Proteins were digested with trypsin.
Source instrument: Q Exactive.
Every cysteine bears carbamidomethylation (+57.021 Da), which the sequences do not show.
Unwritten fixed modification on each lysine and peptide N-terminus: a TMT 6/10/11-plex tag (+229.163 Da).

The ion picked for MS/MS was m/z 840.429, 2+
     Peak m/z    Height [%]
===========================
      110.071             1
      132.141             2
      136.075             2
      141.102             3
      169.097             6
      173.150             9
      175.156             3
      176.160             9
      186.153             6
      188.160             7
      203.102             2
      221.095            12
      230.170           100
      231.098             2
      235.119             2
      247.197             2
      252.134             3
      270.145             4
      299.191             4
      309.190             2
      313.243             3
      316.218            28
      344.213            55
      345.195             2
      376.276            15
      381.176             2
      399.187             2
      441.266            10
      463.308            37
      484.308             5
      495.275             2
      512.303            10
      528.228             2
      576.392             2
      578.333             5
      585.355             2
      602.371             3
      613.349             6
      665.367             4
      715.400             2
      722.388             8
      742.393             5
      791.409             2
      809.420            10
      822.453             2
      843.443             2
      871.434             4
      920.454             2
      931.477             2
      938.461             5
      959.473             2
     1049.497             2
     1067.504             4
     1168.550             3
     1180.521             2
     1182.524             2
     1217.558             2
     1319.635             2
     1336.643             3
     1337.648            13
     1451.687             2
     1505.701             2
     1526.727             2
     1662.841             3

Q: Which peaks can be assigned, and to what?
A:
  376.276 y(1)
  463.308 y(2)
  578.333 y(3)
  665.367 y(4)
  722.388 y(5)
  809.420 y(6)
  938.461 y(7)
  1067.504 y(8)
  1168.550 y(9)
  1336.643 y(11)
  344.213 b(1)
  441.266 b(2)
  512.303 b(3)
  613.349 b(4)
  742.393 b(5)
  871.434 b(6)
  1217.558 b(10)
  791.409 y(6)-H2O
  920.454 y(7)-H2O
  1049.497 y(8)-H2O
  495.275 b(3)-NH3
  316.218 a(1)
  484.308 a(3)
  585.355 a(4)
  843.443 a(6)
  141.102 internal PA-CO
  169.097 internal PA
  203.102 internal TE-CO
  231.098 internal TE
  252.134 internal PAT-H2O
  270.145 internal PAT
  399.187 internal PATE
  528.228 internal PATEE
  230.170 tag ion

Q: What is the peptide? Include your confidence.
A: NPATEESGSDSK
Est. probability: 99%
Other possibilities: -

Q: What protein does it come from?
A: N-alpha-acetyltransferase 11 (NAA11, Q9BSU3), residues 196 to 207.